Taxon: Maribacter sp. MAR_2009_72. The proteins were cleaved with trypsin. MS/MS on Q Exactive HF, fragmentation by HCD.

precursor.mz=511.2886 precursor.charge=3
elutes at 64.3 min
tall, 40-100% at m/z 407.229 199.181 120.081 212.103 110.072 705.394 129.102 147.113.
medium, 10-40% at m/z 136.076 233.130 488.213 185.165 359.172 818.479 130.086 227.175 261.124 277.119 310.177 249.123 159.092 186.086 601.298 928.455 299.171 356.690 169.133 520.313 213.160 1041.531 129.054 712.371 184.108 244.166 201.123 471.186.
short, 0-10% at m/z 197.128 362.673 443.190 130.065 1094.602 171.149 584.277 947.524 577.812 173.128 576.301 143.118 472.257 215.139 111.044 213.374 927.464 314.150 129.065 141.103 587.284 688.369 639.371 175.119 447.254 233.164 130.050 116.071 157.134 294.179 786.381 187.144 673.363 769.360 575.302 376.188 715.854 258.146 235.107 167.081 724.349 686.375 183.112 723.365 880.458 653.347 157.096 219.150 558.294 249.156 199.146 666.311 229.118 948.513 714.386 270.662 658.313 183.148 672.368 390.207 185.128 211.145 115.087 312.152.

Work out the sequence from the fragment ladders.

The neutral mass of the precursor (m/z 511.2886, 3+) is 1530.844 Da.

y ions read from the C-terminal end; the starting point is water plus a proton (19.018):
y1 147.113: +128.095 = K
y2 310.177: +163.064 = Y
y3 407.229: +97.052 = P
y4 520.313: +113.084 = L/I
y6 705.394: +185.081 = possibly A + N, or G + Q
y7 818.479: +113.085 = L/I
y8 947.524: +129.045 = E
y9 1094.602: +147.078 = F
Spacing between the final y ion and MH+: 437.25 = a gap of unknown composition

Stepping through the b ions from the N-terminus, beginning from a proton (1.007):
b2 227.175: +226.168 = a mass that would fit L/I + L/I
b 714.386: +487.211 = a gap of unknown composition

Joining the ladders at b 227.175 and y 1094.602: 211.08 = possibly N + P

Sequence with mass gaps: [226.168 Da][211.08 Da]FEL[185.081 Da]LPYK. L = Leu or Ile.

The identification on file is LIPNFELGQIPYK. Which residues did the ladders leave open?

226.168 Da is LI, whose residues add up to 226.168.
211.08 Da is PN, whose residues add up to 211.096.
185.081 Da is GQ, whose residues add up to 185.080.
Whole peptide: calculated 1530.845 Da, measured 1530.844.

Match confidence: 99%
Annotation: y3 at 407.229; a2 at 199.181; immonium F at 120.081; y6 at 705.394; y1-H2O at 129.102; y1 at 147.113; immonium Y at 136.076; internal-PNFE at 488.213; internal-PNF at 359.172; y7 at 818.479; y1-NH3 at 130.086; b2 at 227.175; y2 at 310.177; internal-PNFEL at 601.298; internal-LGQ at 299.171; y4 at 520.313; y9 at 1094.602; y8 at 947.524; internal-IPNF at 472.257; y6-NH3 at 688.369; y11++ at 653.347; b6 at 714.386; y3-NH3 at 390.207